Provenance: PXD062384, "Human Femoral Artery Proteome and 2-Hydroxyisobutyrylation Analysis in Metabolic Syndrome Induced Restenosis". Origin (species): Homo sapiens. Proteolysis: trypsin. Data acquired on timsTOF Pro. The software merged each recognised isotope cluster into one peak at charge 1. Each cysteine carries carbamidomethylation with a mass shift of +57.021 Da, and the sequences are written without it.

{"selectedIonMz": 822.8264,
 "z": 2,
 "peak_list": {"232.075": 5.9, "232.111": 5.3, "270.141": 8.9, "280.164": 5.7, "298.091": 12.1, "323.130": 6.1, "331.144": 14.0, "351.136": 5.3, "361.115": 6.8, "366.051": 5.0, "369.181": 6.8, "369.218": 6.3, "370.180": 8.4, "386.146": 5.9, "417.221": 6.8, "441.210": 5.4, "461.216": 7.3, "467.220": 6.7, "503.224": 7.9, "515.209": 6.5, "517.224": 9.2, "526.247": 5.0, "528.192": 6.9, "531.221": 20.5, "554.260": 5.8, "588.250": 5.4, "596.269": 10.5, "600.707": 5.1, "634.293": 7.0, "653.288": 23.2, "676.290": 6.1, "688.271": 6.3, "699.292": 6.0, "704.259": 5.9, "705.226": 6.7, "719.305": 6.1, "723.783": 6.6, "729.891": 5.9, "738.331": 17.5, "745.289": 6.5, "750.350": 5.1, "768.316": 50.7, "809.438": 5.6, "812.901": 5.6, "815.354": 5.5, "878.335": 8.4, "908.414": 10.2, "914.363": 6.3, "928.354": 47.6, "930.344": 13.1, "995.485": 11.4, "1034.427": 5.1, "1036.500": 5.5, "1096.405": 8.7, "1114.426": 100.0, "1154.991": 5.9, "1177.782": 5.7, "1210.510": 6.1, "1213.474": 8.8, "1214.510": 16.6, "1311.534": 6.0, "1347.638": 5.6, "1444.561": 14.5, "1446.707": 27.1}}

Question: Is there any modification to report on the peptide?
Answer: Yes, namely deamidation on N8.

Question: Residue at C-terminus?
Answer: Arginine [R].

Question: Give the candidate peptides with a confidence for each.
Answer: EAACVWCN[Deamidated]GEEYR, probability 99%

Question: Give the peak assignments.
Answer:
int(AC)	232.075
int(ACV)	331.144
y3	467.220
a5	503.224
int(ACVW)	517.224
b5	531.221
y4	596.269
y5	653.288
b6-H2O	699.292
y6	768.316
y7	928.354
y8-H2O	1096.405
y8	1114.426
y9	1213.474
y11	1444.561

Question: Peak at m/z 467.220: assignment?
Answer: Ion: y3. m/z: 467.220. Corresponds to the last 3 residues (EYR), charge 1+.

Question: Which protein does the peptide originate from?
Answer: Hepatocyte growth factor-like protein (MST1, P26927), residues 188 to 200.